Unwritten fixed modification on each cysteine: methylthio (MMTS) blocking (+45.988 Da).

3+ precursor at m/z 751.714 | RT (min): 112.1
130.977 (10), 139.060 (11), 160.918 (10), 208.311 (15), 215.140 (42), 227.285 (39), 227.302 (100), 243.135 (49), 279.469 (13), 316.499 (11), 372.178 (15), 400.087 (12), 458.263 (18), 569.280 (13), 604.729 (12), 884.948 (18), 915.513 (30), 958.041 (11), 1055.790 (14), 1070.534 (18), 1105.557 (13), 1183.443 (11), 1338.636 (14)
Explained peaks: 915.513: y9; 458.263: y9^2+; 884.948: y17^2+; 1070.534: y20^2+ +EEL; 243.135: b2 +LE; 372.178: b3 +E; 1338.636: b12; 215.140: a2
Peptide candidates: {"LEELGNMLTSLDPGDSIVVTK, carrying a sodium ion in place of a proton (+21.982 Da) at an undetermined site": "40%", "another sequence or form": "60%"}
Neutral mass: 2252.120 Da

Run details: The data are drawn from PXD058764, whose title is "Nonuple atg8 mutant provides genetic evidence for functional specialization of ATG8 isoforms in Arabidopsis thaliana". The material is from Arabidopsis thaliana. Sample details: strain: Col-0; material: seedlings, 7-day-old; extract: streptavidin pull-down of biotinylated proteins, on-bead trypsin digest. Protease used: trypsin. Instrument: Orbitrap Exploris 480, HCD.